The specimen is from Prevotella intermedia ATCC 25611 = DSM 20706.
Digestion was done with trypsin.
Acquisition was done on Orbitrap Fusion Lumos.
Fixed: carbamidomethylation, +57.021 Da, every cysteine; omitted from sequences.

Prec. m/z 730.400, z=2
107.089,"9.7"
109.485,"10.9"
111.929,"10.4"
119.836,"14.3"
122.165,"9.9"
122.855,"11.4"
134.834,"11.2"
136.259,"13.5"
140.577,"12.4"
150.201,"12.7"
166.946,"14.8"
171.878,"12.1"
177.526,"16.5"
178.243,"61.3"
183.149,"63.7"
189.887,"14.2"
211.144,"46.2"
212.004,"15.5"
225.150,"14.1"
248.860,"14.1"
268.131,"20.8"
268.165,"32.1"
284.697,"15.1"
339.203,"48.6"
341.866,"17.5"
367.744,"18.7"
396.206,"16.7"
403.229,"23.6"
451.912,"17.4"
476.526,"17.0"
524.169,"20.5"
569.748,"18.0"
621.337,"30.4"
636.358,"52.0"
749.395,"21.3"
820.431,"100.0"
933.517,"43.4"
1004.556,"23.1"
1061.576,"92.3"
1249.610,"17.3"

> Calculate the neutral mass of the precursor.
1458.785 Da, where the mass equals 2 times (m/z − 1.00728).

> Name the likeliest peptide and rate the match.
STPLGAIAQFAAQGK - 0.99

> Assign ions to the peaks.
403.229 (y4), 621.337 (y6 +FA), 749.395 (y7 +Q), 820.431 (y8 +A), 933.517 (y9 +I), 1004.556 (y10 +A), 1061.576 (y11 +G), 636.358 (y13++ +PL), 268.131 (b3-H2O), 268.165 (internal PLG), 339.203 (internal PLGA)

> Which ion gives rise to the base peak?
At m/z 820.431 the ion is y8, which denotes the last 8 residues (AQFAAQGK), charge 1+.

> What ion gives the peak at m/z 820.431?
At m/z 820.431: y8, corresponding to the last 8 residues (AQFAAQGK), charge 1+.

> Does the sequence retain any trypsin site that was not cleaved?
No, none.

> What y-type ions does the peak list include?
y4, y6, y7, y8, y9, y10, y11 and y13.